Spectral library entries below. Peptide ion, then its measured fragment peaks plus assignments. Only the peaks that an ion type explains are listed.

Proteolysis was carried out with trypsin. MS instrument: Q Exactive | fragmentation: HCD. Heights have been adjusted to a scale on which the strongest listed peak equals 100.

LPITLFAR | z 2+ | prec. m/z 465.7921
• 70.066(74) P immonium
• 74.061(3) T immonium
• 86.097(100) L/I immonium
• 120.081(10) F immonium
• 158.092(1) y1-NH3
• 175.119(12) y1
• 183.149(79) a2
• 187.144(4) int(IT-CO)
• 197.128(6) int(IT-H2O)
• 211.144(60) b2
• 215.139(4) int(IT)
• 246.155(2) y2
• 294.181(1) int(PIT-H2O)
• 312.191(7) int(PIT)
• 324.227(3) b3
• 376.198(1) y3-NH3
• 393.224(11) y3
• 400.245(13) y7-H2O^2+
• 407.266(1) b4-H2O
• 409.249(68) y7^2+
• 425.273(3) b4
• 506.308(19) y4
• 607.355(91) y5
• 702.427(1) y6-H2O
• 720.438(45) y6
• 817.495(17) y7
Probability correct: 0.99

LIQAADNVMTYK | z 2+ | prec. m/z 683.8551
• 101.071(45) Q immonium
• 104.053(7) M immonium
• 129.102(24) y1-H2O
• 130.086(9) y1-NH3
• 136.076(12) Y immonium
• 147.112(26) y1
• 172.108(9) int(QA-CO)
• 187.071(4) int(AD)
• 199.180(100) a2
• 200.103(13) int(QA)
• 227.175(34) b2
• 242.149(18) int(IQ)
• 271.141(2) int(QAA)
• 310.176(16) y2
• 313.187(6) int(IQA)
• 355.234(28) b3
• 384.223(2) int(IQAA)
• 400.181(4) int(ADNV)
• 411.223(26) y3
• 426.270(7) b4
• 471.220(6) y8^2+
• 542.263(28) y4
• 561.765(68) y10-H2O^2+
• 570.773(5) y10^2+
• 641.330(11) y5
• 755.375(18) y6
• 870.401(25) y7
• 941.438(45) y8
• 1012.474(63) y9
• 1122.516(6) y10-H2O
• 1123.508(29) y10-NH3
• 1140.536(38) y10
Probability correct: 0.99

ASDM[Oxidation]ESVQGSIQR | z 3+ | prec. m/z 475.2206
• 101.071(33) Q immonium
• 102.055(9) E immonium
• 131.082(10) a2
• 159.076(9) b2
• 175.119(42) y1
• 286.150(9) y2-NH3
• 303.177(29) y2
• 335.685(25) y6-H2O^2+
• 392.111(8) int(DM[Oxidation]E)
• 416.259(16) y3
• 479.143(8) int(SDM[Oxidation]E)
• 503.292(19) y4
• 542.302(8) y5-H2O
• 550.180(9) b5
• 560.314(100) y5
• 619.201(23) b6-H2O
• 637.212(15) b6
• 670.362(10) y6-H2O
• 671.346(38) y6-NH3
• 688.372(48) y6
Probability correct: 0.99

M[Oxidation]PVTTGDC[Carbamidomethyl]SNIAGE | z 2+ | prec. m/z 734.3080
• 102.055(10) E immonium
• 129.066(14) int(AG)
• 130.050(15) y1-H2O
• 133.043(11) C(cam) immonium
• 148.060(75) y1
• 184.070(5) int(SN-H2O)
• 185.129(9) int(IA)
• 187.071(18) y2-H2O
• 200.139(8) int(NI-CO)
• 201.122(5) int(VT)
• 202.082(15) int(SN)
• 205.082(77) y2
• 228.132(6) int(NI)
• 242.149(6) int(IAG)
• 245.095(12) b2
• 258.106(5) y3-H2O
• 276.119(48) y3
• 344.163(21) b3
• 389.202(7) y4
• 445.211(11) b4
• 546.261(10) b5
• 603.279(6) b6
• 718.307(29) b7
• 878.335(29) b8
• 947.352(14) b9-H2O
• 965.369(14) b9
• 1061.398(23) b10-H2O
• 1079.412(100) b10
• 1128.492(9) b11-CH4SO
• 1192.497(17) b11
Probability correct: 0.95